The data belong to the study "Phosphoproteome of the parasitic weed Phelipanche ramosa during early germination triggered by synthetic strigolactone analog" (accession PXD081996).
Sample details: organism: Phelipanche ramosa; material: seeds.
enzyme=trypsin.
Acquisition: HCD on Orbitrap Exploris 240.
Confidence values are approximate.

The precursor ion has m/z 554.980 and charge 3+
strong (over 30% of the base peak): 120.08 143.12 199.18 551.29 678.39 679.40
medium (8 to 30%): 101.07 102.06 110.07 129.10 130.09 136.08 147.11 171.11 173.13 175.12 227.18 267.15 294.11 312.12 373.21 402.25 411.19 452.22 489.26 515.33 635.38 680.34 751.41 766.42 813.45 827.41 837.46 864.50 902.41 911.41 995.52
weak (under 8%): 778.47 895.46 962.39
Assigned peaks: y1 = 147.11, y3 = 373.21, y6 = 751.41, y7 = 864.50, b2 = 227.18, y1-H2O = 129.10, y1-NH3 = 130.09, y13-H2O^2+ = 766.42, a2 = 199.18, imm. Q = 101.07, imm. E = 102.06, imm. H = 110.07
Leading candidate: LLAMEQLLLQHPEK
Match confidence: fairly high
Alternative assignments: none found
Calculated monoisotopic mass: 1661.9175 Da
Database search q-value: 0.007
Measured neutral mass: 1661.918 Da